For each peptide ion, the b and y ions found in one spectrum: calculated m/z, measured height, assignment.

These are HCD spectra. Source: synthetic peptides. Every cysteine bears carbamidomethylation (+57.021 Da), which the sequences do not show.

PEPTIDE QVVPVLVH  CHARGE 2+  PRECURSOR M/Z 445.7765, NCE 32
156.0768, 100 "y1" / 228.1343, 27 "b2" / 255.1452, 42 "y2" / 282.6788, 52 "y5^2+" / 327.2027, 7 "b3" / 332.2130, 2 "y6^2+" / 368.2292, 25 "y3" / 467.2976, 12 "y4" / 564.3504, 62 "y5" / 636.4079, 1 "b6"
663.4188, 20 "y6"

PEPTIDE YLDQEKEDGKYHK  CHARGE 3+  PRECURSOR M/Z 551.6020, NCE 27
147.1128, 4 "y1" / 277.1547, 15 "b2" / 284.1717, 2 "y2" / 316.6794, 12 "y5^2+" / 374.1928, 2 "y6^2+" / 392.1816, 3 "b3" / 447.2350, 3 "y3" / 502.7616, 3 "y8^2+" / 511.2273, 1 "b8^2+" / 567.2829, 4 "y9^2+"
631.3122, 9 "y10^2+" / 632.3515, 3 "y5" / 649.2828, 1 "b5" / 688.8257, 100 "y11^2+" / 745.3677, 29 "y12^2+" / 747.3784, 2 "y6" / 753.8466, 6 "b12^2+" / 876.4210, 2 "y7" / 1021.4473, 3 "b8"

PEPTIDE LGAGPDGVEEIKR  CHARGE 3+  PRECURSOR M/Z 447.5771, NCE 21
171.1128, 21 "b2" / 175.1190, 1 "y1" / 242.1499, 5 "b3" / 299.1714, 3 "b4" / 415.7402, 4 "y7^2+" / 473.2536, 1 "y8^2+" / 521.7800, 24 "y9^2+" / 545.3406, 1 "y4" / 550.2908, 42 "y10^2+" / 585.8093, 57 "y11^2+"
614.3200, 100 "y12^2+" / 674.3832, 3 "y5" / 830.4730, 2 "y7"

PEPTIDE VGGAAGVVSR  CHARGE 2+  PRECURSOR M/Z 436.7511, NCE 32
157.0972, 19 "b2" / 175.1190, 19 "y1" / 214.1186, 25 "b3" / 262.1510, 6 "y2" / 285.1557, 5 "b4" / 356.1928, 3 "b5" / 361.2194, 14 "y3" / 413.2143, 5 "b6" / 460.2878, 7 "y4" / 512.2827, 1 "b7"
517.3093, 57 "y5" / 588.3464, 52 "y6" / 659.3835, 11 "y7" / 716.4050, 40 "y8" / 773.4265, 100 "y9"

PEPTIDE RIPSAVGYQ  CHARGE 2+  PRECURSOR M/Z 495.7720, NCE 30
147.0764, 100 "y1" / 270.1924, 11 "b2" / 310.1397, 21 "y2" / 312.6950, 3 "b6^2+" / 341.2057, 5 "b7^2+" / 367.1612, 7 "y3" / 466.2296, 3 "y4" / 525.3143, 24 "b5" / 624.3828, 43 "b6" / 681.4042, 74 "b7"
721.3515, 6 "y7" / 844.4676, 64 "b8"

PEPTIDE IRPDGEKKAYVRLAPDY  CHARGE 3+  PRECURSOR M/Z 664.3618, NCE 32
182.0812, 42 "y1" / 270.1924, 35 "b2" / 297.1081, 14 "y2" / 394.1609, 77 "y3" / 398.7192, 2 "b7^2+" / 462.7667, 74 "b8^2+" / 465.1980, 7 "y4" / 482.2722, 63 "b4" / 498.2853, 65 "b9^2+" / 539.2936, 9 "b5"
579.8170, 19 "b10^2+" / 598.3271, 30 "y10^2+" / 629.3511, 9 "b11^2+" / 662.3746, 16 "y11^2+" / 668.3362, 81 "b6" / 707.4017, 14 "b12^2+" / 734.3832, 14 "y6" / 755.4066, 12 "y13^2+" / 763.9437, 9 "b13^2+" / 796.4312, 100 "b7"
799.4623, 72 "b14^2+" / 833.4516, 35 "y7" / 861.4465, 9 "y15^2+" / 905.5021, 49 "b16^2+" / 924.5261, 5 "b8" / 996.5149, 56 "y8" / 1067.5520, 100 "y9" / 1195.6470, 19 "y10"

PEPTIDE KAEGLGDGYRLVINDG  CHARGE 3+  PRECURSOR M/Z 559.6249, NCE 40
191.0663, 68 "y2" / 200.1394, 26 "b2" / 305.1092, 15 "y3" / 329.1819, 21 "b3" / 386.2034, 23 "b4" / 418.1932, 2 "y4" / 499.2875, 21 "b5" / 524.2645, 100 "b10^2+" / 556.3090, 8 "b6" / 580.8066, 55 "b11^2+"
630.3457, 53 "y6" / 671.3359, 13 "b7" / 686.8828, 6 "b13^2+" / 728.3574, 3 "b8" / 743.9042, 5 "b14^2+" / 891.4207, 5 "b9" / 1160.6058, 5 "b11" / 1259.6743, 5 "b12"

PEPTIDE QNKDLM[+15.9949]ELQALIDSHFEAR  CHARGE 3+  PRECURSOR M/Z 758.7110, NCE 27
175.1190, 14 "y1" / 243.1088, 21 "b2" / 246.1561, 43 "y2" / 330.1666, 14 "y5^2+" / 373.6787, 29 "b6^2+" / 431.1961, 7 "y7^2+" / 487.7382, 29 "y8^2+" / 494.7420, 14 "b8^2+" / 522.2671, 36 "y4" / 544.2802, 14 "y9^2+"
558.7713, 14 "b9^2+" / 579.7988, 14 "y10^2+" / 594.2899, 57 "b10^2+" / 643.8280, 7 "y11^2+" / 650.8319, 14 "b11^2+" / 659.3260, 21 "y5" / 700.3701, 7 "y12^2+" / 746.3580, 50 "y6" / 764.8914, 7 "y13^2+" / 838.4091, 21 "y14^2+"
861.3849, 100 "y7" / 875.3928, 14 "b7" / 894.9511, 14 "y15^2+" / 952.4645, 29 "y16^2+" / 974.4690, 86 "y8" / 988.4768, 14 "b8" / 1014.9884, 7 "b17^2+" / 1016.5120, 14 "y17^2+" / 1087.5531, 43 "y9" / 1158.5902, 43 "y10"
1286.6488, 14 "y11"

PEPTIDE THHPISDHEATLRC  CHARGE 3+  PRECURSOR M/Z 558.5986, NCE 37
179.0485, 28 "y1" / 239.1139, 100 "b2" / 335.1496, 6 "y2" / 376.1728, 50 "b3" / 443.7136, 11 "y7^2+" / 448.2337, 18 "y3" / 544.7431, 17 "y9^2+" / 549.2814, 31 "y4" / 601.2852, 10 "y10^2+" / 620.3185, 73 "y5"
649.8115, 46 "y11^2+" / 749.3610, 60 "y6" / 788.3686, 8 "b7" / 886.4200, 24 "y7" / 1001.4469, 8 "y8" / 1088.4789, 31 "y9" / 1201.5630, 10 "y10" / 1298.6157, 8 "y11"

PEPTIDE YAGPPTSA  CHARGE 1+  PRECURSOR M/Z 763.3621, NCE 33
235.1077, 4 "b2" / 292.1292, 14 "b3" / 375.1874, 22 "y4" / 389.1819, 6 "b4" / 472.2402, 100 "y5" / 486.2347, 3 "b5" / 529.2617, 29 "y6" / 587.2824, 4 "b6" / 600.2988, 4 "y7" / 674.3144, 5 "b7"

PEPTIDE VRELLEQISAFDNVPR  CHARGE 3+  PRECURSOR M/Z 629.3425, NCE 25
175.1190, 2 "y1" / 256.1768, 2 "b2" / 272.1717, 33 "y2" / 306.1974, 1 "b5^2+" / 370.7187, 12 "b6^2+" / 371.2401, 4 "y3" / 374.1928, 16 "y6^2+" / 385.2194, 1 "b3" / 409.7114, 3 "y7^2+" / 434.7480, 38 "b7^2+"
453.2274, 9 "y8^2+" / 485.2831, 19 "y4" / 491.2900, 14 "b8^2+" / 498.3035, 7 "b4" / 509.7694, 5 "y9^2+" / 534.8060, 18 "b9^2+" / 570.3246, 4 "b10^2+" / 573.7988, 1 "y10^2+" / 600.3100, 38 "y5" / 611.3875, 23 "b5"
643.8588, 2 "b11^2+" / 701.3723, 1 "b12^2+" / 740.4301, 27 "b6" / 747.3784, 71 "y6" / 758.3937, 2 "b13^2+" / 807.9279, 8 "b14^2+" / 818.4155, 44 "y7" / 868.4887, 86 "b7" / 905.4476, 100 "y8" / 981.5728, 21 "b8"
1018.5316, 14 "y9" / 1068.6047, 5 "b9" / 1139.6418, 9 "b10" / 1146.5902, 1 "y10"

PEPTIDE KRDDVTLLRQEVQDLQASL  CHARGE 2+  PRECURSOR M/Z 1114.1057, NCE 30
285.2033, 4 "b2" / 400.2303, 14 "b3" / 418.2296, 1 "y4" / 515.2573, 25 "b4" / 614.3256, 2 "b5" / 677.8755, 5 "b11^2+" / 727.4097, 2 "b12^2+" / 791.4390, 5 "b13^2+" / 828.4574, 1 "b7" / 848.9525, 100 "b14^2+"
905.4945, 5 "b15^2+" / 941.5414, 2 "b8" / 969.5238, 7 "b16^2+" / 1005.0424, 6 "b17^2+" / 1048.5583, 5 "b18^2+" / 1050.0582, 5 "y18^2+"

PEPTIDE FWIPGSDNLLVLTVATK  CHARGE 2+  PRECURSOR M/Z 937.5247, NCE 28
319.1976, 3 "y3" / 334.1550, 73 "b2" / 418.2660, 2 "y4" / 447.2391, 9 "b3" / 519.3137, 3 "y5" / 632.3978, 4 "y6" / 714.4089, 100 "y14^2+" / 731.4662, 4 "y7" / 770.9509, 19 "y15^2+" / 844.5502, 4 "y8"
957.6343, 1 "y9" / 1071.6772, 3 "y10" / 1186.7042, 2 "y11" / 1273.7362, 1 "y12" / 1330.7577, 3 "y13" / 1427.8104, 45 "y14" / 1540.8945, 2 "y15"